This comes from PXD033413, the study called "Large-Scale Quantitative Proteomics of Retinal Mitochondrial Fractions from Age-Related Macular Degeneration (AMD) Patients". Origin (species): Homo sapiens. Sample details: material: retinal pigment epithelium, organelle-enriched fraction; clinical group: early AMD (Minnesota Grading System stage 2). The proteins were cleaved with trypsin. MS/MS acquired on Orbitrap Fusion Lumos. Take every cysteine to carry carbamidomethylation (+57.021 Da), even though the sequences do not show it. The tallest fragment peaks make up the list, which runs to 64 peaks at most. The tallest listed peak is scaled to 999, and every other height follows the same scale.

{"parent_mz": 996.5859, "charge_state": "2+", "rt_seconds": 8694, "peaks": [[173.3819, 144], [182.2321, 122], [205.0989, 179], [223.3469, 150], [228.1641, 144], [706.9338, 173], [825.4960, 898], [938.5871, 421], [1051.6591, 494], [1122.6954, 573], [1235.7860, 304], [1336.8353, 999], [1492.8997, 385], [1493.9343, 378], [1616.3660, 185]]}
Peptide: TMGPIGVTLALLPLLQQAR - high
Chemical formula: C90H158N24O24S
Error: -1.5 ppm
Intensity explained: 77%
Bonds covered: 7 of 18
Protein match: Retinol dehydrogenase 5 (RDH5, Q92781)
Cleavage: one end was not made by the enzyme
Fragment annotation: 205.0989 (a2), 825.4960 (y7), 938.5871 (y8), 1051.6591 (y9), 1122.6954 (y10), 1235.7860 (y11), 1336.8353 (y12), 1492.8997 (y14)